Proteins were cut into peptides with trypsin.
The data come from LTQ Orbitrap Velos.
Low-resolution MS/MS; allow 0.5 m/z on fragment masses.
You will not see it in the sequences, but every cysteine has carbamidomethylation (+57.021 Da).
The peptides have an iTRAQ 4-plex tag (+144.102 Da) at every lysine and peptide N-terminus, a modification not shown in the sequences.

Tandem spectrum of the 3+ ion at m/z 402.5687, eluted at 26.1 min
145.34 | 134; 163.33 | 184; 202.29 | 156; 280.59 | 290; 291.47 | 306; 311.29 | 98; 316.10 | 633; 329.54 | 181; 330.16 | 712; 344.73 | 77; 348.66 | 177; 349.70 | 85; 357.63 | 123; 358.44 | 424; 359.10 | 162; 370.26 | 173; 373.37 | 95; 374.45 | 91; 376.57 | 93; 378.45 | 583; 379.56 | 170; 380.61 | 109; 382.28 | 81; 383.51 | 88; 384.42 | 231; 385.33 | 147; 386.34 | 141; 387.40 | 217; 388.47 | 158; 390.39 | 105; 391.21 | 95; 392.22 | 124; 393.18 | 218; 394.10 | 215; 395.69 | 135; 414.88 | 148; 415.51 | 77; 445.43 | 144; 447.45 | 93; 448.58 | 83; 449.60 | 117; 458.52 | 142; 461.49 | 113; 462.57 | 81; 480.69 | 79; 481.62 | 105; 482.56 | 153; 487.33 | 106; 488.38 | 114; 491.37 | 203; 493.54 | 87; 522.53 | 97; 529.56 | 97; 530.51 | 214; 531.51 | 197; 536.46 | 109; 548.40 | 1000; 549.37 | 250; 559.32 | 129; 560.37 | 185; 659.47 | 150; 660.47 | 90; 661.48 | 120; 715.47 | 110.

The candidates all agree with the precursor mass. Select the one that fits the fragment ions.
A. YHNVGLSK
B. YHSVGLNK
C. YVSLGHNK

Answer: A
Matched b and y fragment ions: 13 for A, 6 for B and 3 for C.

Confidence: near certain, 99%
Ions assigned:
y1 291.47
y2 378.45
y3 491.37
y4 548.40
b2 445.43
b3 559.32
b4^2 330.16
b5 715.47
b5^2 358.44
b6^2 414.88
b7^2 458.52
y2 13C 379.56
y4 13C 549.37